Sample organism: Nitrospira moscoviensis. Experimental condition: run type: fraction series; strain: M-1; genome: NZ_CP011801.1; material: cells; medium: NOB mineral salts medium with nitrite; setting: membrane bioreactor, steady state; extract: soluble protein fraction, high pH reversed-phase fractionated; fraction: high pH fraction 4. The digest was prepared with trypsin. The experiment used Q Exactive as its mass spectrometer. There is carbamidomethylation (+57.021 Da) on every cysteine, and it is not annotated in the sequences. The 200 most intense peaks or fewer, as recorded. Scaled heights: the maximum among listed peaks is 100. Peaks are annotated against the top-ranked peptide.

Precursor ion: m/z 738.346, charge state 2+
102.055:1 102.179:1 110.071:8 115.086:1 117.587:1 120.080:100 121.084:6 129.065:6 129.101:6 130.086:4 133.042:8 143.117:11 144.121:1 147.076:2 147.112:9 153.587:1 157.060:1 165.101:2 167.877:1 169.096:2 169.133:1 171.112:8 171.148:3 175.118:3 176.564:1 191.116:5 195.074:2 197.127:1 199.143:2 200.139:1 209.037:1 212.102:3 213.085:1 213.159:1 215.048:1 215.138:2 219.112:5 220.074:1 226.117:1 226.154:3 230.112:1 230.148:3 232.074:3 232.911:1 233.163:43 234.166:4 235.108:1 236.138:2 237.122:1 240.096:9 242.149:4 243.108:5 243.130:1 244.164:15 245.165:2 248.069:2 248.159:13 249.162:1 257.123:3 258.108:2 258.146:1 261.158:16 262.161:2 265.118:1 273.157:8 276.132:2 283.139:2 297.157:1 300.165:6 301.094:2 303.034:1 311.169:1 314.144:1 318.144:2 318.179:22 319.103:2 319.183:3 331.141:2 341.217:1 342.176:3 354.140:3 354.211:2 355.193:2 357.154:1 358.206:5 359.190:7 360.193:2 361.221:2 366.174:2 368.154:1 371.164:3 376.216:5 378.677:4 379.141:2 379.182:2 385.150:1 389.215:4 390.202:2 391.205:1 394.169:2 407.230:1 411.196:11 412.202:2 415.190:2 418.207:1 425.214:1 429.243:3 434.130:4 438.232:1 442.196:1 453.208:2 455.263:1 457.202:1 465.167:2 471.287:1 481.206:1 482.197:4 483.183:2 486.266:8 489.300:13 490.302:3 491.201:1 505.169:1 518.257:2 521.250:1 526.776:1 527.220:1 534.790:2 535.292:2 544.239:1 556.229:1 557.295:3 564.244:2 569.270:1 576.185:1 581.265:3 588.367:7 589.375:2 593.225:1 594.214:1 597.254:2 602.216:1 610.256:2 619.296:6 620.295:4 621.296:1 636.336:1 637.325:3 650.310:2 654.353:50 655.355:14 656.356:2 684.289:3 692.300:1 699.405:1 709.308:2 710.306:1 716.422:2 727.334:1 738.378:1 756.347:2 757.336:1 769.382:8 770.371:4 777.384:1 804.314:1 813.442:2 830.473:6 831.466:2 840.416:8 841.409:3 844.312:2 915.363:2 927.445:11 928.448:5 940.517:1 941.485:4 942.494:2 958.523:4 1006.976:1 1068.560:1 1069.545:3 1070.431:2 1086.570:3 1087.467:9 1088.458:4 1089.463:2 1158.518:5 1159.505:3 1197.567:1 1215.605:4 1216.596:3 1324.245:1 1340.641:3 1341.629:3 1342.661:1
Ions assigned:
147.112: y1
244.164: y2
429.243: y4
486.266: y5
557.295: y6
654.353: y7
769.382: y8
840.416: y9
927.445: y10
544.239: y11^2+
1158.518: y12
171.112: b2
318.179: b3
389.215: b4
129.101: y1-H2O
130.086: y1-NH3
226.154: y2-H2O
354.211: y3-H2O
355.193: y3-NH3
637.325: y7-NH3
143.117: a2
361.221: a4
129.065: AG internal
169.096: PA internal
191.116: FA-CO internal
213.085: DP internal
219.112: FA internal
220.074: CS-CO internal
226.117: QP internal
232.074: AC internal
243.108: GGQ internal
248.069: CS internal
283.139: GQP internal
301.094: ACS-H2O internal
314.144: AGGQ internal
319.103: ACS internal
379.141: FAC internal
411.196: PAGGQ internal
434.130: CSAD internal
120.080: F immonium
133.042: C(cam) immonium
121.084: F immonium iso1
144.121: a2 iso1
245.165: y2 iso1
319.183: b3 iso1
412.202: PAGGQ internal iso1
655.355: y7 iso1
656.356: y7 iso2
928.448: y10 iso1
Match: GLFACSADPAGGQPK
Conf.: very high, 99%
Not ruled out: none
Cleavages seen: 12 of 14
Protein: Uncharacterized protein (NITMOv2_2441, A0A0K2GDA6)
Location: 83-97
Protein's organism: Nitrospira moscoviensis
Order not fixed by the main ion series: G1-L2, G12-Q13
Another precursor seems to contribute: FLEQQNQVLQTK, 2+, precursor 738.39. Ions: y2 248.159, b2 261.158, y3 376.216, b3 390.202, y4 489.300, b4 518.257, y5 588.367, y6 716.422, y7 830.473, y8 958.523